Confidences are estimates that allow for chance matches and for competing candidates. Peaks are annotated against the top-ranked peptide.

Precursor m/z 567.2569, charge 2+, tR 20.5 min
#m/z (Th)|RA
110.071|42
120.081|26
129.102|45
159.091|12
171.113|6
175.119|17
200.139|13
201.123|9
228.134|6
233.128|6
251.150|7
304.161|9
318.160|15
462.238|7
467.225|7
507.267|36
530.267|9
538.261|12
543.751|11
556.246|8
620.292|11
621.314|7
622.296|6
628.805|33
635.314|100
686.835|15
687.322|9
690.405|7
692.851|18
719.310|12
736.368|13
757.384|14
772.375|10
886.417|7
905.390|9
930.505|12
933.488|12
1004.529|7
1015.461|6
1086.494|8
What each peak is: 175.12: y1, 304.16: y2, 556.25: y4, 719.31: y5, 905.39: y6, 201.12: a2, 110.07: immonium H, 159.09: immonium W
Best match: DIWYHDER, high, 99%
Theoretical neutral mass: 1132.4938 Da; Error: +4.8 ppm; Bond coverage: 5 of 7; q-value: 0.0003; Protein: ErfK/YbiS/YcfS/YnhG family protein (Amuc_0515, B2UNY3); Species: Akkermansia muciniphila; Precursor neutral mass: 1132.499 Da; Residues whose order the peaks leave open: D1-I2, H5-D6

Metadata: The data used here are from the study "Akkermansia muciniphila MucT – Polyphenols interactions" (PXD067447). Source species: Akkermansia muciniphila ATCC BAA-835. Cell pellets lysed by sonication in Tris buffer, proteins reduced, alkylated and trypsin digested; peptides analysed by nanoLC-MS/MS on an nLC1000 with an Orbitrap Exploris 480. Sample details: strain: MucT (ATCC BAA-835); material: cells; medium: basal medium; treatment: vehicle control; time: 21 h. Proteins were cut into peptides with trypsin. Fragment spectra were generated by HCD and measured on Orbitrap Exploris 480.